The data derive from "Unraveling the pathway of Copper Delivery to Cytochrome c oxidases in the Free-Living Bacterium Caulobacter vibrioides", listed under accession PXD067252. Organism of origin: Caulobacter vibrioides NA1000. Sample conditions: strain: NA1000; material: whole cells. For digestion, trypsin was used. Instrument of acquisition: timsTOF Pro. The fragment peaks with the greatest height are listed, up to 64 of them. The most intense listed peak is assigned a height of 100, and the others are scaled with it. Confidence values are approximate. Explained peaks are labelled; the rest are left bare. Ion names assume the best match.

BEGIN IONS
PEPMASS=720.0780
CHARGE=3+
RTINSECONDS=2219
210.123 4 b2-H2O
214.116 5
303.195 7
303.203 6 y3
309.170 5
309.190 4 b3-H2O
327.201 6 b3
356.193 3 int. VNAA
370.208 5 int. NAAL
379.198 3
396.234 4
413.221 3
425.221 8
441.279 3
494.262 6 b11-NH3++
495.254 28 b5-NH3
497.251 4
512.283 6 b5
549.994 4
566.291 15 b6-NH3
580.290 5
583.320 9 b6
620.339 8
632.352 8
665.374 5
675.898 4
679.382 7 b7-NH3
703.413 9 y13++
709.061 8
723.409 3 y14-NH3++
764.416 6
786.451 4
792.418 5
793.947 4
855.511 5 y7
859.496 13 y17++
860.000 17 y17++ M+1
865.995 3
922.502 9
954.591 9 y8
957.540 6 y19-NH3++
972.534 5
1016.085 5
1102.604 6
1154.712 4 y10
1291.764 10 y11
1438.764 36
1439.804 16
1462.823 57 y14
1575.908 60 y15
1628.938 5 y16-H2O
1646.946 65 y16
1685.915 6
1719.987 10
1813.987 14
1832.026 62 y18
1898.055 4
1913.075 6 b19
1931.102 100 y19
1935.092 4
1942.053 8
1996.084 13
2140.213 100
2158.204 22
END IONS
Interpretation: QVVNAALGGGHSIVRPWLGVK (0.99)
Monoisotopic mass: 2157.2171 Da; Share of listed intensity explained: 59%; Backbone bonds with an ion: 13 of 20; From protein: DegP/HtrA-family serine protease (CCNA_01341, A0A0H3C696); Location: 260-280; Observed mass: 2157.212 Da